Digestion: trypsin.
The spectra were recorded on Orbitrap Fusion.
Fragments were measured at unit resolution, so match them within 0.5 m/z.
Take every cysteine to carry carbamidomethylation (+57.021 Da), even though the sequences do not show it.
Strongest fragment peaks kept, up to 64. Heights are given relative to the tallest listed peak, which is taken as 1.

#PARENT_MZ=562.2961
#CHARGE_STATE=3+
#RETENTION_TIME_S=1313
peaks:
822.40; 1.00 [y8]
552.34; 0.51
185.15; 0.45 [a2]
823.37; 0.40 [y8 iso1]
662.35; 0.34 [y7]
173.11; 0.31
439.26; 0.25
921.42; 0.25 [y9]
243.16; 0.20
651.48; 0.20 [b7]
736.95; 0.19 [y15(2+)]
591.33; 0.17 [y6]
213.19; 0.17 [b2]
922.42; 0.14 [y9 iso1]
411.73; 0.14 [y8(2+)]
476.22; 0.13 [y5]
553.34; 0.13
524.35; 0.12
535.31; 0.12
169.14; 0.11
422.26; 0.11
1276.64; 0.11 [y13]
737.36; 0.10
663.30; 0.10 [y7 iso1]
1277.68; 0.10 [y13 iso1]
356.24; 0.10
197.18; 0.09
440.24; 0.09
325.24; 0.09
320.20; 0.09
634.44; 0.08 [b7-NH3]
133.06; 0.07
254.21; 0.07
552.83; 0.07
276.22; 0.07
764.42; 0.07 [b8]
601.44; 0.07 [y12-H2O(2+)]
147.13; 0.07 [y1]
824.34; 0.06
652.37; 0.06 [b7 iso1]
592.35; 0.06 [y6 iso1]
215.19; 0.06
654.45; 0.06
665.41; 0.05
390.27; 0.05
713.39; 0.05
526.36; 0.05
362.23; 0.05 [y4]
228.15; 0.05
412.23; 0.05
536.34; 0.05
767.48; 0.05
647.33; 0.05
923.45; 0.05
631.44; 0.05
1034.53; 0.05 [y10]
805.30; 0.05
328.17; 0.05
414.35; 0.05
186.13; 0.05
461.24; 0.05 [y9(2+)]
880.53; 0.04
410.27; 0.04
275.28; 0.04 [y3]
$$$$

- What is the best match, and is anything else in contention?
  - VIPVGANIVCADNSGAK 99%

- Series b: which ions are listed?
  b2, b7 and b8.